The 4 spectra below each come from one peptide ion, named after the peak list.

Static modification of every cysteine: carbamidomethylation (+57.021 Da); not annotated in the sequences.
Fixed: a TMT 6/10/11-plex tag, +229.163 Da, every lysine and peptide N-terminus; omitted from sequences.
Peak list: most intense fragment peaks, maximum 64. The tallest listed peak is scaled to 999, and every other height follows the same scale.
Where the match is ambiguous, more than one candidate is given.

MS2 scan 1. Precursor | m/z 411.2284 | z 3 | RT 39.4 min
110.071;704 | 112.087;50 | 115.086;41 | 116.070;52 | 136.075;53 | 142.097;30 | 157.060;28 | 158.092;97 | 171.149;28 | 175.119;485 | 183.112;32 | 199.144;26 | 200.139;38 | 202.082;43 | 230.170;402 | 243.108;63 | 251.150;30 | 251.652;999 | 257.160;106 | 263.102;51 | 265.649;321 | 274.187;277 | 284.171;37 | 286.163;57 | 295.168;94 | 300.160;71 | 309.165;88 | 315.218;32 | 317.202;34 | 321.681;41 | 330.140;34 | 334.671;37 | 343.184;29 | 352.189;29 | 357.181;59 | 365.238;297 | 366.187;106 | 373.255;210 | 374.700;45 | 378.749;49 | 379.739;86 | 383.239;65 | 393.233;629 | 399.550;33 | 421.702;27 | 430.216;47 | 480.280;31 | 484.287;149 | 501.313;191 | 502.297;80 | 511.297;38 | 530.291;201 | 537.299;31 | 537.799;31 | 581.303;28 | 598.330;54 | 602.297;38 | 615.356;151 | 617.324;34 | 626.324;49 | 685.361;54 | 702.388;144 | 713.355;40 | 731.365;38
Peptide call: YHSNQVVR
Certainty: high, 99%
Elemental formula: C51[13C]4H87N16[15N]O15 | Protein: Acetyl-CoA carboxylase 1 (ACACA, Q13085)
Annotation: 110.07 is immonium H | 112.09 is immonium R-NH3 | 136.08 is immonium Y | 158.09 is y1-NH3 | 171.15 is int VV-CO | 175.12 is y1 | 199.14 is int VV | 202.08 is int SN | 230.17 is intact tag | 243.11 is int NQ | 257.16 is y2-NH3 | 265.65 is b2 2+ | 274.19 is y2 | 300.16 is b3-H2O 2+ | 309.17 is b3 2+ | 330.14 is int SNQ | 343.18 is y6-NH3 2+ | 357.18 is b4-H2O 2+ | 365.24 is a1 | 366.19 is b4 2+ | 373.26 is y3 | 393.23 is b1 | 421.70 is b5-NH3 2+ | 430.22 is b5 2+ | 484.29 is y4-NH3 | 501.31 is y4 | 502.30 is a2 | 530.29 is b2 | 598.33 is y5-NH3 | 615.36 is y5 | 617.32 is b3 | 685.36 is y6-NH3 | 702.39 is y6 | 713.36 is b4-H2O | 731.37 is b4

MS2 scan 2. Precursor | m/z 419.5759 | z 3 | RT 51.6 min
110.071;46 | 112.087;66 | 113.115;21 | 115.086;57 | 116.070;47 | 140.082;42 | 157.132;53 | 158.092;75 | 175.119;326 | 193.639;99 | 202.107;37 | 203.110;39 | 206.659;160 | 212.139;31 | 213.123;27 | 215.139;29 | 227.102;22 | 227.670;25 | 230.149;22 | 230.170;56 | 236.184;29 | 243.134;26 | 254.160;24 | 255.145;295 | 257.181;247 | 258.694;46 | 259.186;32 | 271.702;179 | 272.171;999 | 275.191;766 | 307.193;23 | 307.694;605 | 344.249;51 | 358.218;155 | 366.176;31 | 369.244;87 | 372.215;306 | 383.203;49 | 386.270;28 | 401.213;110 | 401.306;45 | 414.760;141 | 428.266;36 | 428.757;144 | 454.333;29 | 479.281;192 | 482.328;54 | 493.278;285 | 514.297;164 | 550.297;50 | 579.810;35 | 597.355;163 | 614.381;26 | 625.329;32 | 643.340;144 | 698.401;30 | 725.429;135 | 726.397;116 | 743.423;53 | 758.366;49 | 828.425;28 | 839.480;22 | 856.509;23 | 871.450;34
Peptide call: RIDELEPR
Certainty: high, 99%
Elemental formula: C51[13C]4H94N15[15N]O17 | Protein: Neutral alpha-glucosidase AB (GANAB, Q14697)
Annotation: 112.09 is immonium R-NH3 | 158.09 is y1-NH3 | 175.12 is y1 | 193.64 is b1 2+ | 215.14 is int EL-CO | 227.10 is int EP | 230.17 is intact tag | 243.13 is int EL | 254.16 is y2-H2O | 255.15 is y2-NH3 | 272.17 is y2 | 307.69 is b3 2+ | 372.22 is b4 2+ | 383.20 is y3-H2O | 386.27 is b1 | 401.21 is y3 | 428.76 is b5 2+ | 482.33 is b2-NH3 | 493.28 is b6 2+ | 514.30 is y4 | 597.36 is b3-NH3 | 614.38 is b3 | 625.33 is y5-H2O | 643.34 is y5 | 726.40 is b4-NH3 | 743.42 is b4 | 758.37 is y6 | 839.48 is b5-NH3 | 856.51 is b5 | 871.45 is y7

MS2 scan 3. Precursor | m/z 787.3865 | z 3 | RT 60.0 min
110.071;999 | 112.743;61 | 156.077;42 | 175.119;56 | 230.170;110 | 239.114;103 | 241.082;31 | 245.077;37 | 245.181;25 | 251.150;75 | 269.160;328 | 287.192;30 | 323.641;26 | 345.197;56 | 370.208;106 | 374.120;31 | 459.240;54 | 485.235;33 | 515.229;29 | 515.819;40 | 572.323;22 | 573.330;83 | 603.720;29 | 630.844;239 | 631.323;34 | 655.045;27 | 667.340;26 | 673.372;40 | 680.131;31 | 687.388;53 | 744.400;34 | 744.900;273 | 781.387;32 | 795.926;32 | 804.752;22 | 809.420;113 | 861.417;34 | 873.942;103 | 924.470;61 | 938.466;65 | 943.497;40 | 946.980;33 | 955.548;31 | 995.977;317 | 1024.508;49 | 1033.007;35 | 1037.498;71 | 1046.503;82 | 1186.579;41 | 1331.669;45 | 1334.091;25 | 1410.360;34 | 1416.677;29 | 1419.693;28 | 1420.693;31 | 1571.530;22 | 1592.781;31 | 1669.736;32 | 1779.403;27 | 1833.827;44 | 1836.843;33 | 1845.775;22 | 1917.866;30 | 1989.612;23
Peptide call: DNLTKDDLDEEEDTHL
Certainty: high, 99%
Elemental formula: C93[13C]8H160N22[15N]2O40 | Protein: Podocalyxin (PODXL, O00592)
Annotation: 110.07 is immonium H | 230.17 is intact tag | 239.11 is int TH | 245.08 is int DE | 251.15 is y2-H2O | 269.16 is y2 | 345.20 is b1 | 370.21 is y3 | 374.12 is int DEE | 459.24 is b2 | 485.24 is y4 | 515.82 is b5 2+ | 572.32 is b3 | 573.33 is b6 2+ | 630.84 is b7 2+ | 673.37 is b4 | 687.39 is b8 2+ | 744.90 is b9 2+ | 781.39 is precursor-H2O 3+ | 809.42 is b10 2+ | 873.94 is b11 2+ | 938.47 is b12 2+ | 995.98 is b13 2+ | 1037.50 is b14-H2O 2+ | 1046.50 is b14 2+

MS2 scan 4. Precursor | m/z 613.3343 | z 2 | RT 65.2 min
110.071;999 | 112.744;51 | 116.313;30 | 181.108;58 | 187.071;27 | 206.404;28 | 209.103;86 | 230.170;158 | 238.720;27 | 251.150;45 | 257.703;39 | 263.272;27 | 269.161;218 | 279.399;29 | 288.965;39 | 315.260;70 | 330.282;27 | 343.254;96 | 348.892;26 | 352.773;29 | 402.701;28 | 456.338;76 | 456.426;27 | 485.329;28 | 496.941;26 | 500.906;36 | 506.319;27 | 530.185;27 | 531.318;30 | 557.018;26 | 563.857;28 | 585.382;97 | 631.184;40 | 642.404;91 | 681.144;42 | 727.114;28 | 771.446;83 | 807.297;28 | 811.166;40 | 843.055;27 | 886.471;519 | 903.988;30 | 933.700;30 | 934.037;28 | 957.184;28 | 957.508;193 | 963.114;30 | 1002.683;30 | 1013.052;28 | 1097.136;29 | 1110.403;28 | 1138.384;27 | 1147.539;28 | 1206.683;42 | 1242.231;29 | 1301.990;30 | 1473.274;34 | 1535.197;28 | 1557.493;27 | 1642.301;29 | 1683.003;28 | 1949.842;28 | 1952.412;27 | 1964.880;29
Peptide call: LLEGEDAHL
Certainty: high, 99%
Elemental formula: C51[13C]4H89N12[15N]O18
Annotation: 110.07 is immonium H | 181.11 is int AH-CO | 187.07 is int EG | 209.10 is int AH | 230.17 is intact tag | 251.15 is y2-H2O | 269.16 is y2 | 315.26 is a1 | 343.25 is b1 | 456.34 is b2 | 585.38 is b3 | 642.40 is b4 | 771.45 is b5 | 886.47 is b6 | 957.51 is b7

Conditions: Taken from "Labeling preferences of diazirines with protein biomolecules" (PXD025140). The material is from Homo sapiens. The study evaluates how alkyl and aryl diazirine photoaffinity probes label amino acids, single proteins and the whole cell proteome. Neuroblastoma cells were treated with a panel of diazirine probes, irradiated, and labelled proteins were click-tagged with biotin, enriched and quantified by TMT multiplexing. Proteolytic enzyme: trypsin. These are HCD spectra acquired on Orbitrap Fusion.